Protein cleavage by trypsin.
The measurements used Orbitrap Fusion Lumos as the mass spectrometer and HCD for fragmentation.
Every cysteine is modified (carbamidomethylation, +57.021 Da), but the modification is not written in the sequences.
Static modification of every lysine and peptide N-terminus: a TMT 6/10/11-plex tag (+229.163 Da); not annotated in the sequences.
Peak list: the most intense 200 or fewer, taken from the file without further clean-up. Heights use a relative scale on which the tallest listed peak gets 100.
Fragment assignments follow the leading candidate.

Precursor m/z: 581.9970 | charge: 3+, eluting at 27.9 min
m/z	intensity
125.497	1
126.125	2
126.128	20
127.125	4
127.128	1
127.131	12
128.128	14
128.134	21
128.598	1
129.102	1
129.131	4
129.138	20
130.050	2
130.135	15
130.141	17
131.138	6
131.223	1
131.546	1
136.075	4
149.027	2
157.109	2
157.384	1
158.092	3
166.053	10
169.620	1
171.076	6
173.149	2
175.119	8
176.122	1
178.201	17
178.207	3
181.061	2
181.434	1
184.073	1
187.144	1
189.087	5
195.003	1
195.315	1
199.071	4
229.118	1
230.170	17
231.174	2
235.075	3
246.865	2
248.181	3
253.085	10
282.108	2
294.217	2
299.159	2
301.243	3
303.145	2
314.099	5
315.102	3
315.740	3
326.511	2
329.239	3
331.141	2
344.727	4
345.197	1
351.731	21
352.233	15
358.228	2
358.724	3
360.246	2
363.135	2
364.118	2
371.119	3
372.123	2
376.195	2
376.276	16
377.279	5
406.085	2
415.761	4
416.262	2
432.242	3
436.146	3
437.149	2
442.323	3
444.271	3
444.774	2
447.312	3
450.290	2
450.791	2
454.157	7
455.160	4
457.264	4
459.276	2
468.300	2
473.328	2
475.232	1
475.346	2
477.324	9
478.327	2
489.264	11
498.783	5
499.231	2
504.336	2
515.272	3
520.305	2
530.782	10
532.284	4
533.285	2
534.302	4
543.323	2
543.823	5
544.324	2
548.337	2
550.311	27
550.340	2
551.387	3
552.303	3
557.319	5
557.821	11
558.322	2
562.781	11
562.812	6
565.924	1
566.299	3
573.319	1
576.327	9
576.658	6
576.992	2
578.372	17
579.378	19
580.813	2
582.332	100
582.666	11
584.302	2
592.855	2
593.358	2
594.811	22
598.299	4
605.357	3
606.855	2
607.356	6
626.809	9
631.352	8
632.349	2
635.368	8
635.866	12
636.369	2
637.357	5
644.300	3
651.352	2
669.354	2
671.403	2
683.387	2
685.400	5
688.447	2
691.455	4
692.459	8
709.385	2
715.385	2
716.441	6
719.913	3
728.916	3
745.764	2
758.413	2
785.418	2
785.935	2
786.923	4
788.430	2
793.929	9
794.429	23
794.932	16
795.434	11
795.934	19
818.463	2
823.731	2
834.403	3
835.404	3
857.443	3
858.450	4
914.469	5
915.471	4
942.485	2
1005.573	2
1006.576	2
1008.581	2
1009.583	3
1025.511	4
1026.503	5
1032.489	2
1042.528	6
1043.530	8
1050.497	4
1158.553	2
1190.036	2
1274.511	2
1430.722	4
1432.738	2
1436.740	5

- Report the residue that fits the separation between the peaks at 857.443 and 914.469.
  The step is 57.026; glycine (G) has residue mass 57.021 and matches it.

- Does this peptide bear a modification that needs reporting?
  No, nothing to report.

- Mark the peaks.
  175.119 -> y1 | 376.195 -> y3 | 532.284 -> y5 | 631.352 -> y6 | 857.443 -> y8 | 914.469 -> y9 | 1042.528 -> y10 | 294.217 -> b1(2+) | 351.731 -> b2(2+) | 415.761 -> b3(2+) | 444.271 -> b4(2+) | 557.319 -> b6(2+) | 606.855 -> b7(2+) | 635.368 -> b8(2+) | 157.109 -> y1-H2O | 158.092 -> y1-NH3 | 230.170 -> cleaved tag | 126.125 -> reporter | 126.128 -> reporter | 127.125 -> reporter | 127.128 -> reporter | 127.131 -> reporter | 128.128 -> reporter | 128.134 -> reporter | 129.131 -> reporter | 129.138 -> reporter | 130.135 -> reporter | 130.141 -> reporter | 131.138 -> reporter | 176.122 -> y1 iso1 | 231.174 -> cleaved tag iso1 | 352.233 -> b2(2+) iso1 | 416.262 -> b3(2+) iso1 | 444.774 -> b4(2+) iso1 | 533.285 -> y5 iso1 | 915.471 -> y9 iso1 | 1043.530 -> y10 iso1

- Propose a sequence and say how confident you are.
  KDQGPEVGVSNR
How sure: 99%

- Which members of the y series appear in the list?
  y1, y3, y5, y6, y8, y9 and y10.

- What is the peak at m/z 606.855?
  m/z 606.855: b7(2+), the first 7 residues (KDQGPEV), charge 2+.

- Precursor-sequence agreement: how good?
  Calculation gives m/z 581.9966, hence an error of +0.6 ppm.

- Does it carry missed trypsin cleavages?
  1 (after K1).